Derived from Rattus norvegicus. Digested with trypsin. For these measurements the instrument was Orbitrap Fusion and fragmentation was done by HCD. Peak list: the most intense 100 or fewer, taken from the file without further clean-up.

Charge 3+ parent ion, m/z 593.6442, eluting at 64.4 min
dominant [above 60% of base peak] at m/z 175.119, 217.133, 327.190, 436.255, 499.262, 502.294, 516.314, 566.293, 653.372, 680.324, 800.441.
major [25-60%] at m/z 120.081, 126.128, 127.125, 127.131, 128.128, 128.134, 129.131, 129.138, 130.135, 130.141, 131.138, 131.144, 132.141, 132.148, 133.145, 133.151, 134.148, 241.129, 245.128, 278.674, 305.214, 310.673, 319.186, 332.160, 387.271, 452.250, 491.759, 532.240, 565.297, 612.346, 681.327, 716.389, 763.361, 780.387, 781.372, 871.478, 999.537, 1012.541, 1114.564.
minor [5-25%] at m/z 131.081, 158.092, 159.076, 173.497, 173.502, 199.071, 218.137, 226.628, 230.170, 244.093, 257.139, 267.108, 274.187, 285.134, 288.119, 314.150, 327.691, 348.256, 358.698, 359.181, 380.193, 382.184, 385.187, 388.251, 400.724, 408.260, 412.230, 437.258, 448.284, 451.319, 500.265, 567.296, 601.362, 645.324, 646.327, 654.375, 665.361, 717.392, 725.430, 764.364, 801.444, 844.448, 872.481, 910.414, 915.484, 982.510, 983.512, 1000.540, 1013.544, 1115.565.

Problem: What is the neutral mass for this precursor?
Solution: 1777.911 Da, the result of (m/z minus 1.00728) times 3.

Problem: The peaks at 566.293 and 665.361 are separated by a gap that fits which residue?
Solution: The residue matching the gap of 99.068 is valine (V), residue mass 99.068.

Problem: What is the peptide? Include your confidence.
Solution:
- [+304.2071]-M[+15.9949]NVDQAFHELVR [0.99]

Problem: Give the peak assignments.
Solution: imm(F) 120.08 | tag reporter 126.13 | tag reporter 127.13 | tag reporter 127.13 | tag reporter 128.13 | tag reporter 128.13 | tag reporter 129.13 | tag reporter 129.14 | tag reporter 130.14 | tag reporter 130.14 | tag reporter 131.14 | tag reporter 131.14 | tag reporter 132.14 | tag reporter 132.15 | tag reporter 133.15 | tag reporter 133.15 | tag reporter 134.15 | y1-NH3 158.09 | y1 175.12 | y2 274.19 | whole tag 305.21 | y5 2+ 327.19 | y5 2+ 13C 327.69 | internal-HEL 380.19 | y3 387.27 | y6 2+ 400.72 | b1 452.25 | y8-NH3 2+ 491.76 | b2-CH4SO 502.29 | y4 516.31 | b2 566.29 | b2 13C 567.30 | b3-CH4SO 601.36 | y5 653.37 | y5 13C 654.38 | b3 665.36 | b4-CH4SO 716.39 | b4-CH4SO 13C 717.39 | b4-NH3 763.36 | b4-NH3 13C 764.36 | b4 780.39 | y6 800.44 | y6 13C 801.44 | b5-CH4SO 844.45 | y7 871.48 | y7 13C 872.48 | b6-CH4SO 915.48 | y8-NH3 982.51 | y8-NH3 13C 983.51 | y8 999.54 | y8 13C 1000.54 | y9 1114.56 | y9 13C 1115.57

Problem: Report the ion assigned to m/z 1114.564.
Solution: The ion y9 gives the peak at m/z 1114.564; it corresponds to the last 9 residues (DQAFHELVR), charge 1+.

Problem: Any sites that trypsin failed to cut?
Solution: No missed sites.